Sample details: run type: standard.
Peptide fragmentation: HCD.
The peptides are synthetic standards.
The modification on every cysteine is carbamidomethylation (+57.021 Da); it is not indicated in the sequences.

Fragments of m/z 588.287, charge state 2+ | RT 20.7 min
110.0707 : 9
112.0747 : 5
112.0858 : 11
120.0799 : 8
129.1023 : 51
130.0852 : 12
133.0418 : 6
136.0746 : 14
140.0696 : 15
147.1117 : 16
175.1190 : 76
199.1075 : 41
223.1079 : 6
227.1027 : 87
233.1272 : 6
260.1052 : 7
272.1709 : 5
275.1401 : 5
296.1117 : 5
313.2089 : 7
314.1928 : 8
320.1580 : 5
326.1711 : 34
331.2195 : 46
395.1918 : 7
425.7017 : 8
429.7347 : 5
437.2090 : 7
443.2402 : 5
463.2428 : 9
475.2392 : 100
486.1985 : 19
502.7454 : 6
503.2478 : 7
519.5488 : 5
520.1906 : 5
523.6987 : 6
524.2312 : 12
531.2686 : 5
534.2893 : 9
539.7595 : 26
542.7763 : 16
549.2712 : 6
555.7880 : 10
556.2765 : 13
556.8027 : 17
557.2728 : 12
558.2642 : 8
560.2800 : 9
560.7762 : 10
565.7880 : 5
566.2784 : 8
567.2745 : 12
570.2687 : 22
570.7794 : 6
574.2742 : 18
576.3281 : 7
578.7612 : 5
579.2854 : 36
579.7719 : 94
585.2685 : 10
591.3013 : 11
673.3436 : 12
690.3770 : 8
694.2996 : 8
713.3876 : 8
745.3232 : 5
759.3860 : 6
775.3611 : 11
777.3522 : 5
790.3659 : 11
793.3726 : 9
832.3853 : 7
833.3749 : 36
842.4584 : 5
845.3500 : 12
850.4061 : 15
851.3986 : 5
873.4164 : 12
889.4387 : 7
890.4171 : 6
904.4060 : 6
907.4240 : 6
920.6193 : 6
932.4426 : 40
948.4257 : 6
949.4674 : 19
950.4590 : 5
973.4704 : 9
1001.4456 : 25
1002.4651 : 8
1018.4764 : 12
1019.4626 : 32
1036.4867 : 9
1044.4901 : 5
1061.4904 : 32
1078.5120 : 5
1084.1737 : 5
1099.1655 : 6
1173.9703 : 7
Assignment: PEVCVMERR
Probability: 0.99
Could also be: n/a
PTMs: only the fixed ones | Elemental formula: C47H82N16O15S2 | Monoisotopic mass: 1174.5587 Da | Share of listed intensity explained: 59% | Backbone bonds with an ion: 7 of 8 | Residues whose order the peaks leave open: M6-E7
Fragment annotation: 175.1190 -> y1, 331.2195 -> y2, 591.3013 -> y4, 690.3770 -> y5, 850.4061 -> y6, 425.7017 -> y6²⁺, 949.4674 -> y7, 475.2392 -> y7²⁺, 1078.5120 -> y8, 539.7595 -> y8²⁺, 227.1027 -> b2, 326.1711 -> b3, 486.1985 -> b4, 585.2685 -> b5, 845.3500 -> b7, 1001.4456 -> b8, 313.2089 -> y2-H2O, 314.1928 -> y2-NH3, 443.2402 -> y3-NH3, 574.2742 -> y4-NH3, 673.3436 -> y5-NH3, 832.3853 -> y6-H2O, 833.3749 -> y6-NH3, 932.4426 -> y7-NH3, 1061.4904 -> y8-NH3, 199.1075 -> a2, 557.2728 -> a5, 579.2854 -> prec-H2O²⁺, 579.7719 -> prec-NH3²⁺, 260.1052 -> int VC, 520.1906 -> int CVME, 112.0858 -> immonium R-NH3, 133.0418 -> immonium C(cam)